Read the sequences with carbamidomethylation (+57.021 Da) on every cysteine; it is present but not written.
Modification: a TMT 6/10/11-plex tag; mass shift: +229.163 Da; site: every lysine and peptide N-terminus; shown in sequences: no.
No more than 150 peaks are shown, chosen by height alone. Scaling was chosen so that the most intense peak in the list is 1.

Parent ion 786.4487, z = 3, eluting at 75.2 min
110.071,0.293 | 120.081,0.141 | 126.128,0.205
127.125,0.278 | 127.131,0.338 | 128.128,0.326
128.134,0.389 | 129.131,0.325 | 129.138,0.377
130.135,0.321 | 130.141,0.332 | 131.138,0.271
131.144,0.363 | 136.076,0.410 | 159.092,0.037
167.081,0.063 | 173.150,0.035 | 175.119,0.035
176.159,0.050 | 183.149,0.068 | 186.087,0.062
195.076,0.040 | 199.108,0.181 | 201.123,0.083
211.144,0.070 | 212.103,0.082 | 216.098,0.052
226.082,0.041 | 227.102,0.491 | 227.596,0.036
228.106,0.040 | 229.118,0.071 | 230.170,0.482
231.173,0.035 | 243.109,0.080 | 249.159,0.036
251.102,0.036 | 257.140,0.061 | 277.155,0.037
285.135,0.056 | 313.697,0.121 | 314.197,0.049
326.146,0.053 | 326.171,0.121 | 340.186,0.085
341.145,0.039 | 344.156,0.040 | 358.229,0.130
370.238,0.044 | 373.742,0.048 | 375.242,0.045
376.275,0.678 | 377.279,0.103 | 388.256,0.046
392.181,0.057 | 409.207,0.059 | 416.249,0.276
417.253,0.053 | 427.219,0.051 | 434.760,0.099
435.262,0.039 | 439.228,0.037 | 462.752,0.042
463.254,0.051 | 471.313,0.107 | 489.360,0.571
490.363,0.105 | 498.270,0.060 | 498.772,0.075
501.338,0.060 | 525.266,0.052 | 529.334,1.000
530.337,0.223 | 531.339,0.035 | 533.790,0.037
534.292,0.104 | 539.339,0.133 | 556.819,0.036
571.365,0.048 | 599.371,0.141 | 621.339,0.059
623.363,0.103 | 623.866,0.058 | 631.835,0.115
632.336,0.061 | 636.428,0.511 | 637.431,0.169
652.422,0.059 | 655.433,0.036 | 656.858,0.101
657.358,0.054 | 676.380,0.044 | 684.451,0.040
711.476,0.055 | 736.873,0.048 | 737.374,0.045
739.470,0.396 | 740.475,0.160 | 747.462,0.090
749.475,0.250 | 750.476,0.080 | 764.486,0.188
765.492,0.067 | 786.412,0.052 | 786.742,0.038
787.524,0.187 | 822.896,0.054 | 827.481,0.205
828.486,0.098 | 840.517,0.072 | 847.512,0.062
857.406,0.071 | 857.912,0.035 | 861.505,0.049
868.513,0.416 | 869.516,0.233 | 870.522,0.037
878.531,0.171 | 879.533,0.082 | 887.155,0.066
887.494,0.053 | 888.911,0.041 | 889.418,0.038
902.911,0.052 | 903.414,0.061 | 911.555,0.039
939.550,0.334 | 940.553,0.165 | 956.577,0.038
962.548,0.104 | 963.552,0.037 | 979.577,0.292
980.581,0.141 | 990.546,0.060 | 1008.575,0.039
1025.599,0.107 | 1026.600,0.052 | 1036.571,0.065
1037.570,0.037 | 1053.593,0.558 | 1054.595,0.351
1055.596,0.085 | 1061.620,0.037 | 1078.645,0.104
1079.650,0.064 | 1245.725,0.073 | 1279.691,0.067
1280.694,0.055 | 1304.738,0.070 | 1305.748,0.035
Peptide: WLPLEANPEVTNQFLK
Assignment confidence: very high, 99%
Elemental formula: C105[13C]8H175N23[15N]2O29 | Theoretical neutral mass: 2356.3197 Da | Error: +2.0 ppm | Cleavages seen: 13 of 15 | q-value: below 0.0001 | Measured neutral mass: 2356.324 Da | Order not shown by the fragments: P3-L4, P8-E9
Marked peaks:
376.275: y1
489.360: y2
636.428: y3
764.486: y4
878.531: y5
979.577: y6
1078.645: y7
1304.738: y9
416.249: b1
529.334: b2
739.470: b4
868.513: b5
939.550: b6
1053.593: b7
1279.691: b9
747.462: y4-17
861.505: y5-17
962.548: y6-17
1061.620: y7-17
1036.571: b7-17
388.256: a1
501.338: a2
711.476: a4
840.517: a5
911.555: a6
1025.599: a7
183.149: int LP-28
186.087: int AN
199.108: int PE-28
201.123: int VT
211.144: int LP
212.103: int NP
216.098: int TN
227.102: int PE
229.118: int EV
243.109: int NQ
326.146: int TNQ-18
326.171: int PEV
340.186: int PLE
341.145: int NPE
344.156: int TNQ
427.219: int PEVT
525.266: int PLEAN
120.081: imm. F
159.092: imm. W
230.170: intact tag
126.128: reporter
127.125: reporter
127.131: reporter
128.128: reporter
128.134: reporter
129.131: reporter
129.138: reporter
130.135: reporter
130.141: reporter
131.138: reporter
131.144: reporter
228.106: int PE+i
231.173: intact tag+i
377.279: y1+i
417.253: b1+i
490.363: y2+i
530.337: b2+i
531.339: b2+2i
637.431: y3+i
740.475: b4+i
765.492: y4+i
869.516: b5+i
870.522: b5+2i
879.533: y5+i
940.553: b6+i
963.552: y6-17+i
980.581: y6+i
1026.600: a7+i
1037.570: b7-17+i
1054.595: b7+i
1055.596: b7+2i
1079.650: y7+i
1280.694: b9+i
1305.748: y9+i

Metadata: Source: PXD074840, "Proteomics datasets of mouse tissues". The origin of the sample is Mus musculus. The digestion used trypsin. Instrument used: Orbitrap Exploris 240. Fragmentation used: HCD.